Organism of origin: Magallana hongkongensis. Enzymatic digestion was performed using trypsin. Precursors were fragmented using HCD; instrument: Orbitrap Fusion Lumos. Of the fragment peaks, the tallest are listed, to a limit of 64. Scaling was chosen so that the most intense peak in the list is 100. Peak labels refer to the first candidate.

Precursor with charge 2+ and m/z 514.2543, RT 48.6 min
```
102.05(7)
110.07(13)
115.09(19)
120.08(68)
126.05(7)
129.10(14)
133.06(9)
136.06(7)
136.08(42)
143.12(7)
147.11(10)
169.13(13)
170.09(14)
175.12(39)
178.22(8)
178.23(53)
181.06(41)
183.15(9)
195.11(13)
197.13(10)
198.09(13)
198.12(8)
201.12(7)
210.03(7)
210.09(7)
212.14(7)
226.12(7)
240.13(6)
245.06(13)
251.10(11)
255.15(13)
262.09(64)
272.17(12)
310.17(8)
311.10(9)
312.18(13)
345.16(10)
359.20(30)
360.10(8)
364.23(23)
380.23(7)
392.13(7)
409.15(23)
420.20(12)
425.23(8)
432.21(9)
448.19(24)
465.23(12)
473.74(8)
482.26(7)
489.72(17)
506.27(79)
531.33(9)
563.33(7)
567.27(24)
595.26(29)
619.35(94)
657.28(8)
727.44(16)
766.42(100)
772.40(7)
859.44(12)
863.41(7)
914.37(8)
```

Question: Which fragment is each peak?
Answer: {"y1 +R": 175.12, "y2 +P": 272.17, "y3 +S": 359.20, "y4 +F": 506.27, "y5 +L": 619.35, "y6 +F": 766.42, "b2 +NM(+15.99)": 262.09, "b3 +F": 409.15, "y2-NH3": 255.15, "b2-CH4SO": 198.09, "b2-NH3": 245.06, "b3-CH4SO": 345.16, "b3-NH3": 392.13, "precursor-CH4SO^2+": 482.26, "immonium F": 120.08}

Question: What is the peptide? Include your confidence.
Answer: NM(+15.99)FLFSPR
Reliability: very high, 99%